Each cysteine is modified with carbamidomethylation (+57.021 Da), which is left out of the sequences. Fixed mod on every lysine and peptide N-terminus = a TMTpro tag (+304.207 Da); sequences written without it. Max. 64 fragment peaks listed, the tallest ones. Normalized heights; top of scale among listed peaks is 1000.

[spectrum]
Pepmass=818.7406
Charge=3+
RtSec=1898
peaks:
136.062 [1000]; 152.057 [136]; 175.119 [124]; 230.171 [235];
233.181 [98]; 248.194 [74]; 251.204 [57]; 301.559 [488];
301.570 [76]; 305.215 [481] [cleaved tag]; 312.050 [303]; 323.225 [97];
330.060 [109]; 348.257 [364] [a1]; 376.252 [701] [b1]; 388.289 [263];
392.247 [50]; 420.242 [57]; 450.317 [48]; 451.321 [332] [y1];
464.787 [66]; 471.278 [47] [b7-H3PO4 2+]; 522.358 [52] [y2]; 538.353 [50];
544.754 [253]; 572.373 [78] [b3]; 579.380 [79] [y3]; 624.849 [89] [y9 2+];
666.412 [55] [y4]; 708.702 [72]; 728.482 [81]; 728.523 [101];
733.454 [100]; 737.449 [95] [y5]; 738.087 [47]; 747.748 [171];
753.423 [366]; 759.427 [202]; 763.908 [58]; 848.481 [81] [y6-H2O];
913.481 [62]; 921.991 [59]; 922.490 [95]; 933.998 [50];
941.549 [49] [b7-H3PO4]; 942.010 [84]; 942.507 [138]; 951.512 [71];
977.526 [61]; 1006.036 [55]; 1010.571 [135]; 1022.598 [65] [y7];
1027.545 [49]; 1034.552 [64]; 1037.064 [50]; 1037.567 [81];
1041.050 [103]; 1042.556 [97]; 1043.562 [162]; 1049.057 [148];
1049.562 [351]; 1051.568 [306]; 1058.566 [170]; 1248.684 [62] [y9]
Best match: APVS[+79.9663]GSRS[+79.9663]PEREASGAK (fair) or APVSGS[+79.9663]RS[+79.9663]PEREASGAK (speculative)
Localization is not certain.
Source protein: NF-kappa-B-activating protein (Nkap, Q9D0F4) | Location: 2-18 | Taxon: Mus musculus | Observed mass: 2453.200 Da

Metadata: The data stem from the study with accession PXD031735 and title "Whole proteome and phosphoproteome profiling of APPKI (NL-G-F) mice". The sample derives from Mus musculus. Sample details: material: brain. Proteins were cut into peptides with trypsin. The mass spectrometer used was Q Exactive HF, with HCD as the fragmentation method.